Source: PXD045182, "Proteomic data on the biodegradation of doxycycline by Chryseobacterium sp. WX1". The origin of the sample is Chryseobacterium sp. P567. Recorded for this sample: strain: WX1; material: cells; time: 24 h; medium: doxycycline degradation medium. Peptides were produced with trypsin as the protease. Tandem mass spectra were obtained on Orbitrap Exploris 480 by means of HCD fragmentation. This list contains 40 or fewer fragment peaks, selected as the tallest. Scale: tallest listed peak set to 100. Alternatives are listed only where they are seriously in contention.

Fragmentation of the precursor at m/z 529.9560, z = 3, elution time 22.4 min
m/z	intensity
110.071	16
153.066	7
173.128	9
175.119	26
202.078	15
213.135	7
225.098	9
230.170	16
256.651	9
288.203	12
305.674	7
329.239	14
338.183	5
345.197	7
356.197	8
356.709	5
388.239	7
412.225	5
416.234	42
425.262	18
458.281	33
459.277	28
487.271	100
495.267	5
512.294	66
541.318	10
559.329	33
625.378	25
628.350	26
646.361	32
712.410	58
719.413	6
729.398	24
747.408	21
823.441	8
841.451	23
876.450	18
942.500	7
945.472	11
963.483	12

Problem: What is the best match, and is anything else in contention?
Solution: [TMT6plex]-VETSTESLSHLR
ID confidence: 99%

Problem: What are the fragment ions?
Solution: 175.12 [y1], 288.20 [y2], 425.26 [y3], 213.14 [y3²⁺], 512.29 [y4], 256.65 [y4²⁺], 625.38 [y5], 712.41 [y6], 356.71 [y6²⁺], 841.45 [y7], 942.50 [y8], 329.24 [b1], 458.28 [b2], 559.33 [b3], 646.36 [b4], 747.41 [b5], 876.45 [b6], 963.48 [b7], 495.27 [y4-NH3], 823.44 [y7-H2O], 412.23 [y7-H2O²⁺], 541.32 [b3-H2O], 628.35 [b4-H2O], 729.40 [b5-H2O], 945.47 [b7-H2O], 719.41 [a5], 225.10 [SH internal], 338.18 [LSH internal], 110.07 [immonium H], 230.17 [tag ion]

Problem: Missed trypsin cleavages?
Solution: No missed sites.

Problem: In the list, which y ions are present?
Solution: y1, y2, y3, y4, y5, y6, y7 and y8.

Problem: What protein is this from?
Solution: Fused isobutyryl-CoA mutase (icmF, A0A1Z3W583, Chryseobacterium indologenes), residues 517 to 528; number of other genes with the same peptide: 1.